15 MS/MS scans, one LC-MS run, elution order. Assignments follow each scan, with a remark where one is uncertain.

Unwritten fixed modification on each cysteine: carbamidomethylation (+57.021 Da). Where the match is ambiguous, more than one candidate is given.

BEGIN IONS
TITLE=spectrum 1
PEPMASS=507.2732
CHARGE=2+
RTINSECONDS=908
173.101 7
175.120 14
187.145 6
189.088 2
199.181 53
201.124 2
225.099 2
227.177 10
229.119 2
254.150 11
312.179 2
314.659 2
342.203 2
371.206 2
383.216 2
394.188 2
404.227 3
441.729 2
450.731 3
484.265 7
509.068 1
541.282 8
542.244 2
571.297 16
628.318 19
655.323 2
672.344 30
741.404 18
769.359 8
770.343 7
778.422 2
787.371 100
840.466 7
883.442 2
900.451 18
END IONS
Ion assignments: [(175.120, "y1"), (312.179, "y2"), (383.216, "y3"), (484.265, "y4"), (571.297, "y5"), (672.344, "y6"), (787.371, "y7"), (394.188, "y7++"), (900.451, "y8"), (450.731, "y8++"), (227.177, "b2"), (342.203, "b3"), (655.323, "y6-NH3"), (769.359, "y7-H2O"), (770.343, "y7-NH3"), (441.729, "y8-H2O++"), (199.181, "a2"), (189.088, "internal TS"), (201.124, "internal ID-CO"), (229.119, "internal ID")]
Suggested sequence: IIDTSTAHR 99%
Bond coverage: 8 of 8
Source protein: N-acetyl-gamma-glutamyl-phosphate reductase (argC, Q57DW4)
Species: Brucella abortus
Observed mass: 1012.532 Da
Residues whose order the peaks leave open: none

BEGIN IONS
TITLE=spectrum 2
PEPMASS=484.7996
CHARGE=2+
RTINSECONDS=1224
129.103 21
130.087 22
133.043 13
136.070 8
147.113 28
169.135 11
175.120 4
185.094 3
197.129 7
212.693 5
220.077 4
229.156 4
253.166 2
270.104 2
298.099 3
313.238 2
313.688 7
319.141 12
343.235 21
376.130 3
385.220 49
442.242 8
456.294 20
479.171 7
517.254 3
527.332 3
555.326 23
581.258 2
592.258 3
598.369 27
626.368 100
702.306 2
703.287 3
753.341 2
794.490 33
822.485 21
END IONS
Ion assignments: [(147.113, "y1"), (343.235, "y3"), (442.242, "b4"), (555.326, "b5"), (626.368, "b6"), (313.688, "b6++"), (822.485, "b8"), (129.103, "y1-H2O"), (130.087, "y1-NH3"), (229.156, "y2-NH3"), (527.332, "a5"), (598.369, "a6"), (794.490, "a8"), (169.135, "internal PV-CO"), (197.129, "internal PV")]
Suggested sequence: RGEVLAPVK 95%
Bond coverage: 4 of 8
Source protein: Hydrogenobyrinate a,c-diamide synthase (cobB, Q57CK2)
Species: Brucella abortus
Observed mass: 967.585 Da
Residues whose order the peaks leave open: R1-V4, P7-V8

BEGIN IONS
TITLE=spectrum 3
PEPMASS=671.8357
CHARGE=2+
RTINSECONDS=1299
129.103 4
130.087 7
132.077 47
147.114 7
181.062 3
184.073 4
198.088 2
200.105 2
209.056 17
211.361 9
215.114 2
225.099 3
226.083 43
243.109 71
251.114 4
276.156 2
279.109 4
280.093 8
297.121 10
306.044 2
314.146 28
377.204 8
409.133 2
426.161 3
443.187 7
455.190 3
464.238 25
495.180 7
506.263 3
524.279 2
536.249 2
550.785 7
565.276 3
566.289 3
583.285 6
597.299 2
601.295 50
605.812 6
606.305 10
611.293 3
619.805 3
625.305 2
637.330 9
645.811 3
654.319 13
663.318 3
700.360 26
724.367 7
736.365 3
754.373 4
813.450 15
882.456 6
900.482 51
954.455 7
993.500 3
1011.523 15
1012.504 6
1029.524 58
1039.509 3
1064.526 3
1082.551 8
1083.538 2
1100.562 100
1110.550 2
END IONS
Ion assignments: [(147.114, "y1"), (276.156, "y2"), (377.204, "y3"), (464.238, "y4"), (601.295, "y5"), (700.360, "y6"), (813.450, "y7"), (900.482, "y8"), (1029.524, "y9"), (1100.562, "y10"), (550.785, "y10++"), (243.109, "b2"), (314.146, "b3"), (443.187, "b4"), (129.103, "y1-H2O"), (130.087, "y1-NH3"), (583.285, "y5-H2O"), (1011.523, "y9-H2O"), (1012.504, "y9-NH3"), (506.263, "y9-H2O++"), (1082.551, "y10-H2O"), (1083.538, "y10-NH3"), (605.812, "y11-H2O++"), (606.305, "y11-NH3++"), (225.099, "b2-H2O"), (226.083, "b2-NH3"), (297.121, "b3-NH3"), (426.161, "b4-NH3"), (724.367, "b7-H2O"), (215.114, "a2"), (663.318, "parent-NH3++"), (200.105, "internal QA"), (455.190, "internal HSTE")]
Suggested sequence: NQAESLVHSTEK 99%
Bond coverage: 10 of 11
Source protein: Chaperone protein DnaK (dnaK, Q57AD7)
Species: Brucella abortus
Observed mass: 1341.657 Da
Residues whose order the peaks leave open: N1-Q2

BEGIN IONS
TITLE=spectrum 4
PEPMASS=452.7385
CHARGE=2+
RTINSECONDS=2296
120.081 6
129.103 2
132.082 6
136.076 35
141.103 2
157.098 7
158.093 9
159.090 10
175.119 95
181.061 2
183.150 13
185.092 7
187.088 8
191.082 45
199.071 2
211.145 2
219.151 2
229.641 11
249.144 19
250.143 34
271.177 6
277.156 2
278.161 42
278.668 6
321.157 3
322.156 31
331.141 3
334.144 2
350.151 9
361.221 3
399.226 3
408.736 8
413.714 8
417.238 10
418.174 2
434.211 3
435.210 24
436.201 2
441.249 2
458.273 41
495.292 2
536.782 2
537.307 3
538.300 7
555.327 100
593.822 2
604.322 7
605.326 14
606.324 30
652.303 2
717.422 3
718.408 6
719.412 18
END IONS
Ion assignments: [(175.119, "y1"), (361.221, "y3"), (458.273, "y4"), (229.641, "y4++"), (555.327, "y5"), (350.151, "b2"), (158.093, "y1-NH3"), (441.249, "y4-NH3"), (538.300, "y5-NH3"), (322.156, "a2"), (136.076, "imm(Y)"), (159.090, "imm(W)")]
Suggested sequence: YWPPVSR 95%
Bond coverage: 4 of 6
Source protein: Glycine dehydrogenase (decarboxylating) (gcvP, P62920)
Species: Brucella abortus
Observed mass: 903.462 Da
Residues whose order the peaks leave open: Y1-W2, V5-S6

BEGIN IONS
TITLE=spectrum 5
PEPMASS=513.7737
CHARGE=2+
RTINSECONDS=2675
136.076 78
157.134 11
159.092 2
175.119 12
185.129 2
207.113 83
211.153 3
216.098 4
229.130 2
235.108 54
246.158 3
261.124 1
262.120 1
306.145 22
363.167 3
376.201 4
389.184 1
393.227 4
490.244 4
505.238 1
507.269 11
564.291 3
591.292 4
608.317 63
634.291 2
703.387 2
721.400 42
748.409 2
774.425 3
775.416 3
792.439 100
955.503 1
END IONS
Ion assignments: [(175.119, "y1"), (246.158, "y2"), (393.227, "y3"), (507.269, "y4"), (608.317, "y5"), (721.400, "y6"), (792.439, "y7"), (955.503, "y8"), (235.108, "b2"), (306.145, "b3"), (229.130, "y2-NH3"), (376.201, "y3-NH3"), (490.244, "y4-NH3"), (591.292, "y5-NH3"), (703.387, "y6-H2O"), (774.425, "y7-H2O"), (775.416, "y7-NH3"), (207.113, "a2"), (157.134, "internal AI-CO"), (185.129, "internal AI"), (216.098, "internal TN"), (262.120, "internal NF"), (363.167, "internal TNF"), (136.076, "imm(Y)")]
Suggested sequence: AYAITNFAR 99%
Bond coverage: 8 of 8
Source protein: Protein GrpE (grpE, Q57FK5)
Species: Brucella abortus
Observed mass: 1025.533 Da
Residues whose order the peaks leave open: none

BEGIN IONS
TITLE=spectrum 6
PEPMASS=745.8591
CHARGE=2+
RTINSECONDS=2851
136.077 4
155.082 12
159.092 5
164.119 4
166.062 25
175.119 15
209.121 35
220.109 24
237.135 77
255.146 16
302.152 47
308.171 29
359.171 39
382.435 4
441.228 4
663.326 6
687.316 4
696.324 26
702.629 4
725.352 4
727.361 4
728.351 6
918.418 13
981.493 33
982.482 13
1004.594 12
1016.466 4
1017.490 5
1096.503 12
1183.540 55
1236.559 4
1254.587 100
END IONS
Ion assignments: [(175.119, "y1"), (981.493, "y9"), (1096.503, "y10"), (1183.540, "y11"), (1254.587, "y12"), (696.324, "y13++"), (237.135, "b2"), (308.171, "b3"), (1236.559, "y12-H2O"), (687.316, "y13-H2O++")]
Suggested sequence: VHASDGSLMAEFAR 90%
Bond coverage: 6 of 13
Source protein: Penicillin-binding protein 1A (BruAb1_0926, Q57DJ4)
Species: Brucella abortus
Observed mass: 1489.704 Da
Residues whose order the peaks leave open: G6-A13

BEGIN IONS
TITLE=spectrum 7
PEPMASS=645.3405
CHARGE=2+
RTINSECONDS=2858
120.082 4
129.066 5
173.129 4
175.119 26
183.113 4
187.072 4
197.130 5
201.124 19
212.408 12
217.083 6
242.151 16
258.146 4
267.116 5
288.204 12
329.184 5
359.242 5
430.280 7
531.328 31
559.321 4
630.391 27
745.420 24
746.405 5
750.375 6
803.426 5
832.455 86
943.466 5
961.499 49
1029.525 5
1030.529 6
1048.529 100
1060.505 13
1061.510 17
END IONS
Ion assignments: [(175.119, "y1"), (288.204, "y2"), (359.242, "y3"), (430.280, "y4"), (531.328, "y5"), (630.391, "y6"), (745.420, "y7"), (832.455, "y8"), (961.499, "y9"), (1048.529, "y10"), (129.066, "b2"), (242.151, "b3"), (329.184, "b4"), (1030.529, "y10-H2O"), (173.129, "internal LS-CO"), (183.113, "internal LS-H2O"), (201.124, "internal LS"), (217.083, "internal SE")]
Suggested sequence: GALSESDVTAALR 99%
Bond coverage: 11 of 12
Source protein: Signal recognition particle protein (ffh, Q57B63)
Species: Brucella abortus
Observed mass: 1288.666 Da
Residues whose order the peaks leave open: G1-A2

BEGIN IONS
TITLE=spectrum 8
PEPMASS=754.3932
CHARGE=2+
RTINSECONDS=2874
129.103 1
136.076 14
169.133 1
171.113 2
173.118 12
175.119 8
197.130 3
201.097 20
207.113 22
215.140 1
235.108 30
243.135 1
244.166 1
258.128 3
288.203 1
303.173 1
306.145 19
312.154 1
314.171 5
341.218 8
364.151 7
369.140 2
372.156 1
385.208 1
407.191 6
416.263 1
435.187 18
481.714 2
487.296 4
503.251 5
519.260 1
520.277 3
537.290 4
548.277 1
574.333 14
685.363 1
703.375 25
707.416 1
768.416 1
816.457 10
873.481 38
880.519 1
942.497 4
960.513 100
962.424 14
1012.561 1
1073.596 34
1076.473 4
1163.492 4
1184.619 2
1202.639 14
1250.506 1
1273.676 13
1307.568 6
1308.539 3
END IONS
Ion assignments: [(175.119, "y1"), (288.203, "y2"), (416.263, "y3"), (487.296, "y4"), (574.333, "y5"), (703.375, "y6"), (816.457, "y7"), (873.481, "y8"), (960.513, "y9"), (1073.596, "y10"), (1202.639, "y11"), (1273.676, "y12"), (235.108, "b2"), (306.145, "b3"), (435.187, "b4"), (548.277, "b5"), (685.363, "y6-H2O"), (942.497, "y9-H2O"), (1184.619, "y11-H2O"), (207.113, "a2"), (407.191, "a4"), (520.277, "a5"), (171.113, "internal GI"), (215.140, "internal EI-CO"), (243.135, "internal EI"), (314.171, "internal AEI"), (364.151, "internal YAE"), (136.076, "imm(Y)")]
Suggested sequence: AYAEISGIESAQIR 99%
Bond coverage: 12 of 13
Source protein: 3-oxoacyl-[acyl-carrier-protein] synthase 1 (BruAb1_0866, Q57DQ2)
Species: Brucella abortus
Observed mass: 1506.772 Da
Residues whose order the peaks leave open: A1-Y2

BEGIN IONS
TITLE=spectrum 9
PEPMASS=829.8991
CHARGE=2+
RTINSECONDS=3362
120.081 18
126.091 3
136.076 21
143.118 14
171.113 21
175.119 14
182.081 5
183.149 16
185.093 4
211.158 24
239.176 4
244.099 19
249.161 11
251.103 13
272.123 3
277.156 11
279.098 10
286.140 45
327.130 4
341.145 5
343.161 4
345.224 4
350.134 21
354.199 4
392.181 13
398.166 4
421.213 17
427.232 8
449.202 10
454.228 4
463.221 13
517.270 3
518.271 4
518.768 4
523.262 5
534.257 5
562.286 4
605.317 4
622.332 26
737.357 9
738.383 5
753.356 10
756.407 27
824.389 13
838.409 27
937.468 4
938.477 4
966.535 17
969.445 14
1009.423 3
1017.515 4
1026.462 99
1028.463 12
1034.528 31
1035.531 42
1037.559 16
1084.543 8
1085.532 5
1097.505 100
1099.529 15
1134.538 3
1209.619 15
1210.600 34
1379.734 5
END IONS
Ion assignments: [(175.119, "y1"), (345.224, "y3"), (622.332, "y5"), (737.357, "y6"), (838.409, "y7"), (969.445, "y8"), (1026.462, "y9"), (1097.505, "y10"), (1210.600, "y11"), (171.113, "b2"), (286.140, "b3"), (449.202, "b4"), (562.286, "b5"), (143.118, "a2"), (249.161, "internal YL-CO"), (251.103, "internal DY-CO"), (277.156, "internal YL"), (279.098, "internal DY"), (350.134, "internal ADY"), (392.181, "internal DYL"), (463.221, "internal ADYL"), (136.076, "imm(Y)")]
Suggested sequence: VADYLAGMTDNYAVR 99%
Bond coverage: 11 of 14
Source protein: Deoxyguanosinetriphosphate triphosphohydrolase-like protein (BruAb1_0888, Q57DN1)
Species: Brucella abortus
Observed mass: 1657.784 Da
Residues whose order the peaks leave open: V1-A2, N11-Y12, A13-V14

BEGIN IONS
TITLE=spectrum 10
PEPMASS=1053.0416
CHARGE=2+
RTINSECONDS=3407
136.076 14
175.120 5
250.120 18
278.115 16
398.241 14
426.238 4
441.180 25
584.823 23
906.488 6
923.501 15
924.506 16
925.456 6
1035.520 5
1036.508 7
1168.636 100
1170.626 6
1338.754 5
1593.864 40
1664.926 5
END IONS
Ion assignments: [(175.120, "y1"), (1168.636, "y10"), (584.823, "y10++"), (1338.754, "y12"), (1593.864, "y15"), (1664.926, "y16"), (278.115, "b2"), (441.180, "b3"), (250.120, "a2"), (426.238, "internal PTGGL"), (136.076, "imm(Y)")]
Suggested sequence: NYYAPTGGLPPQTQLLTDR 90%
Bond coverage: 6 of 18
Source protein: (S)-ureidoglycine aminohydrolase (BruAb1_0372, Q57F14)
Species: Brucella abortus
Observed mass: 2104.069 Da
Residues whose order the peaks leave open: N1-Y2, P5-G7, G8-L9, P10-D18

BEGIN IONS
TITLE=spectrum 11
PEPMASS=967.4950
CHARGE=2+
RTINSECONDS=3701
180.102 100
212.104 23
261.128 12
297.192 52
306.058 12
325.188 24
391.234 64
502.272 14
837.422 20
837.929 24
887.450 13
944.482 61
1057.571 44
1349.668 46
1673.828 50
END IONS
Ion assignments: [(391.234, "y3"), (887.450, "y8"), (944.482, "y9"), (1057.571, "y10"), (1349.668, "y12"), (1673.828, "y16"), (837.422, "y16++"), (261.128, "b2"), (502.272, "y4-NH3"), (212.104, "internal PGG"), (325.188, "internal VQP"), (837.929, "y16++ M+1")]
Suggested sequence: LM(+15.99)PGGIYELGGPDVQPFK 90%
Bond coverage: 6 of 17
Source protein: NADH-ubiquinone oxidoreductase 39 kd subunit (BAB2_1002, Q2YJP7)
Species: Brucella abortus
Observed mass: 1932.975 Da
Residues whose order the peaks leave open: L1-M2, P3-I6, Y7-E8, G11-Q15, P16-K18

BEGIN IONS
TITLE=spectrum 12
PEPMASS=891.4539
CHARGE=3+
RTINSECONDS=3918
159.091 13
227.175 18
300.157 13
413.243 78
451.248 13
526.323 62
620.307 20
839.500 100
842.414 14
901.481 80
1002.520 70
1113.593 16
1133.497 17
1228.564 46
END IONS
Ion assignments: [(620.307, "y5"), (901.481, "y8"), (451.248, "y8++"), (1002.520, "y9"), (842.414, "b8"), (1228.564, "b12"), (227.175, "internal II"), (300.157, "internal GIE")]
Suggested sequence: GKEEDAVIDVDGIETVTPAIIEACK 60%; else none of these 40%
Observed mass: 2671.340 Da

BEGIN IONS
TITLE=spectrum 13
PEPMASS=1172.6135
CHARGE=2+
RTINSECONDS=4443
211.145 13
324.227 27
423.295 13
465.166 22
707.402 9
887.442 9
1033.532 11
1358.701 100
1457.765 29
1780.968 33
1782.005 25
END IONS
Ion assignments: [(707.402, "y7"), (1033.532, "y10"), (1358.701, "y13"), (1457.765, "y14"), (1780.968, "y17"), (465.166, "b4"), (887.442, "b8"), (211.145, "internal PL"), (324.227, "internal PLI"), (423.295, "internal VPLI")]
Suggested sequence: YDADVPLIVPEVNPDAIAGFTK 90%
Bond coverage: 6 of 21
Source protein: Aspartate-semialdehyde dehydrogenase (asd, Q579A8)
Species: Brucella abortus
Observed mass: 2343.212 Da
Residues whose order the peaks leave open: Y1-D4, P6-I8, P10-V12, N13-D15, A16-K22

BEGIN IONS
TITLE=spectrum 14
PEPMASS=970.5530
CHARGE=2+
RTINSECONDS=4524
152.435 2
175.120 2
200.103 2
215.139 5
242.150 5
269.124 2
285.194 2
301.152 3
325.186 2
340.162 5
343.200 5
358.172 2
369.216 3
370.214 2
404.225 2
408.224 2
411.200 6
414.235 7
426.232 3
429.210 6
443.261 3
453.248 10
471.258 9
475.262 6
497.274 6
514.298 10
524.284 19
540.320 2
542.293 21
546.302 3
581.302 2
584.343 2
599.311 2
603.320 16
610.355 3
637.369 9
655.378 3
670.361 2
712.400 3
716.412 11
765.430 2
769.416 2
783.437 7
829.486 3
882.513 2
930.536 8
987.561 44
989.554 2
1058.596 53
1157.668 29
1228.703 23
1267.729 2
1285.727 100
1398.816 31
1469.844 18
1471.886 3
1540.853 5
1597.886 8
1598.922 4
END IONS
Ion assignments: [(175.120, "y1"), (404.225, "y3"), (475.262, "y4"), (546.302, "y5"), (603.320, "y6"), (716.412, "y7"), (829.486, "y8"), (930.536, "y9"), (987.561, "y10"), (1058.596, "y11"), (1157.668, "y12"), (1228.703, "y13"), (1285.727, "y14"), (1398.816, "y15"), (1469.844, "y16"), (1597.886, "y18"), (242.150, "b3"), (343.200, "b4"), (471.258, "b6"), (542.293, "b7"), (655.378, "b8"), (712.400, "b9"), (783.437, "b10"), (882.513, "b11"), (1267.729, "y14-H2O"), (325.186, "b4-H2O"), (453.248, "b6-H2O"), (524.284, "b7-H2O"), (637.369, "b8-H2O"), (765.430, "b10-H2O"), (443.261, "a6"), (514.298, "a7"), (200.103, "internal AQ"), (215.139, "internal LT"), (301.152, "internal AQT")]
Suggested sequence: GALTGAAIGAVAGTLLGAAQTR 99%
Bond coverage: 17 of 21
Source protein: Lipoprotein, hypothetical (BruAb1_1740, Q57BC6)
Species: Brucella abortus
Observed mass: 1939.091 Da
Residues whose order the peaks leave open: G1-L3, G5-A6, Q20-T21

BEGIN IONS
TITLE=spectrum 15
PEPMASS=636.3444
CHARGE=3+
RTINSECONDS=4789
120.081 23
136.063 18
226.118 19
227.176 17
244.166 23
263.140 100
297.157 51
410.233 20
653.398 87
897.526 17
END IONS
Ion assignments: [(244.166, "y2"), (653.398, "y6"), (227.176, "b2"), (226.118, "internal PQ"), (297.157, "internal PQA"), (120.081, "imm(F)")]
Suggested sequence: LIWTYFEAMVPQALPK 60%; else none of these 40%
Observed mass: 1906.011 Da

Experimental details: Sample source (organism): Brucella abortus. Cells were washed, sonicated in lysis buffer, then proteins were reduced, alkylated and trypsin-digested in solution. Nano-LC C18, 195 min gradient, Q Exactive HF, data-dependent top-15 HCD, label-free quantification with Proteome Discoverer/SEQUEST. Recorded for this sample: strain: 104-M; material: cells. The protease here was trypsin.